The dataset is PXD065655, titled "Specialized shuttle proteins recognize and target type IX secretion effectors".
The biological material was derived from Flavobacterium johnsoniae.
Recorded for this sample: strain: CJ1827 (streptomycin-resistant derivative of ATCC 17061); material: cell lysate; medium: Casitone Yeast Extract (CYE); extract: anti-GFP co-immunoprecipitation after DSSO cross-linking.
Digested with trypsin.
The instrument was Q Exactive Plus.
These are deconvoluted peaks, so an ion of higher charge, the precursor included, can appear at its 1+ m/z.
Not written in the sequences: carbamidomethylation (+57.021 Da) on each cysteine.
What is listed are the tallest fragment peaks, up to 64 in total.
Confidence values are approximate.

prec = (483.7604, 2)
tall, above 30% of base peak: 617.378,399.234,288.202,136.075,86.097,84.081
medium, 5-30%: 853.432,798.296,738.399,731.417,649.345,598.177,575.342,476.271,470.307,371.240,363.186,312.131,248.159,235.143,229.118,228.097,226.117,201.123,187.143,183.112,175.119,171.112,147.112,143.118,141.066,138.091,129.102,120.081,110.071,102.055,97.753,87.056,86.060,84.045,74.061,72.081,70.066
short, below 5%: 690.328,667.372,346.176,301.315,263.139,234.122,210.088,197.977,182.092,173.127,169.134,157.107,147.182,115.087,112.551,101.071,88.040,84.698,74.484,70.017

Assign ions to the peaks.
imm. V = 72.081, imm. T = 74.061, imm. K-NH3 = 84.081, imm. L/I = 86.097, imm. D = 88.040, y1-H2O+ = 129.102, imm. Y = 136.075, y1+ = 147.112, a2+ = 201.123, b2+ = 229.118, y2+ = 248.159, y3+ = 363.186, y4+ = 476.271, y5+ = 575.342, y6+ = 738.399, y7+ = 853.432

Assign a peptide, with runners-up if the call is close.
LDYVLDTK
Probability: 99%
Alternative assignments: n/a

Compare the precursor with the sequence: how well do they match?
The theoretical value, m/z 483.7608, yields a relative error of -0.7 ppm.